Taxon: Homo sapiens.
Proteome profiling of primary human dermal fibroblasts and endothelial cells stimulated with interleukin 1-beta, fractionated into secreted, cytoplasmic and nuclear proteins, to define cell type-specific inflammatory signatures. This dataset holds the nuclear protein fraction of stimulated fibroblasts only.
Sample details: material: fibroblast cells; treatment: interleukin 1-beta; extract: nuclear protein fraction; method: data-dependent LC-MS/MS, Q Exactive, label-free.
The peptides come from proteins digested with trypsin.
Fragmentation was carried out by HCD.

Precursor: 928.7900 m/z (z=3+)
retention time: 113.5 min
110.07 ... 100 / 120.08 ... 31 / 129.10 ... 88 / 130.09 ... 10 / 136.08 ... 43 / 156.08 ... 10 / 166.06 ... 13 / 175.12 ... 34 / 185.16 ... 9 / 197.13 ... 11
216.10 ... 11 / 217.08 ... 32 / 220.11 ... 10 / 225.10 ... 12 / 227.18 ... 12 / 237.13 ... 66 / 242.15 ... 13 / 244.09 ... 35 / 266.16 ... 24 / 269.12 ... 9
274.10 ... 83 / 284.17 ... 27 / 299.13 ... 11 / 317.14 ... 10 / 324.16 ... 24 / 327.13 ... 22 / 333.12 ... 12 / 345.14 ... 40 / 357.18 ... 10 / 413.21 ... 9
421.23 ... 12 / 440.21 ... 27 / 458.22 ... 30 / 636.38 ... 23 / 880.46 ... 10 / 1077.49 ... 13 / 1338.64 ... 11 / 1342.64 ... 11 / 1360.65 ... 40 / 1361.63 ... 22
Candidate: TDGALLVNAM(ox)FFKPHWDEKFHHK (highly likely, 90%)
Monoisotopic mass: 2783.3642 Da; Error: -5.8 ppm; Matched intensity: 66%; Precursor neutral mass: 2783.348 Da; Order not shown by the fragments: T1-D2, L6-K13, P14-F20, H22-K23
Labelled peaks:
m/z 110.07: imm(H)
m/z 120.08: imm(F)
m/z 129.10: y1-H2O
m/z 130.09: y1-NH3
m/z 217.08: b2
m/z 227.18: int(LL)
m/z 242.15: int(GAL)
m/z 244.09: int(DGA)
m/z 266.16: y2-H2O
m/z 274.10: b3
m/z 284.17: y2
m/z 317.14: a4
m/z 327.13: b4-H2O
m/z 333.12: int(NAM(ox))
m/z 345.14: b4
m/z 357.18: int(DGAL)
m/z 421.23: y3
m/z 440.21: b5-H2O
m/z 458.22: b5
m/z 1342.64: y10-H2O
m/z 1360.65: y10